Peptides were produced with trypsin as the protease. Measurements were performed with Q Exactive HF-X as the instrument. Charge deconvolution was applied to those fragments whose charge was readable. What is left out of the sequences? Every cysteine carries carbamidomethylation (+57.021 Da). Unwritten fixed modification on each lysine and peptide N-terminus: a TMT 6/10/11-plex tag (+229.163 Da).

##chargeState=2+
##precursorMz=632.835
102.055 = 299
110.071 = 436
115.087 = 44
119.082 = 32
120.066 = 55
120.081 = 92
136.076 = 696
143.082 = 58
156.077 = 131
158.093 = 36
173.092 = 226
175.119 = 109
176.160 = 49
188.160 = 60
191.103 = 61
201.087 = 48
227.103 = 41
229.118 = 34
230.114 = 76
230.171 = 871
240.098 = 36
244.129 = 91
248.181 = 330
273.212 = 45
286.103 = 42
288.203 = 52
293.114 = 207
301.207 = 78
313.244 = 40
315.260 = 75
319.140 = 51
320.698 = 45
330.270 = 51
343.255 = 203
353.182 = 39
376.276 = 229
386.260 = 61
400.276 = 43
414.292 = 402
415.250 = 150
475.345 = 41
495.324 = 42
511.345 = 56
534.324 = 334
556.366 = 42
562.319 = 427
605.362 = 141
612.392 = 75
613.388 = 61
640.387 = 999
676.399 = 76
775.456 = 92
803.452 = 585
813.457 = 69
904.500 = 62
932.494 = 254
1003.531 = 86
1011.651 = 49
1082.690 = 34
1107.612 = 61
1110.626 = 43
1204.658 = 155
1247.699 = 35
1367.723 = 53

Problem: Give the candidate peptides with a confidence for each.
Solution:
1) LAPEYEAAAT [99%]

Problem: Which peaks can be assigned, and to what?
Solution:
102.06  y1-H2O
115.09  AA-CO internal
120.07  y1
136.08  imm(Y)
143.08  AA internal
173.09  y2-H2O
191.10  y2
201.09  EA internal
227.10  PE internal
230.17  cleaved tag
244.13  y3-H2O
293.11  EY internal
315.26  a1
343.26  b1
414.29  b2
511.35  b3
612.39  a4
640.39  b4
775.46  a5
803.45  b5
904.50  a6
932.49  b6
1003.53  b7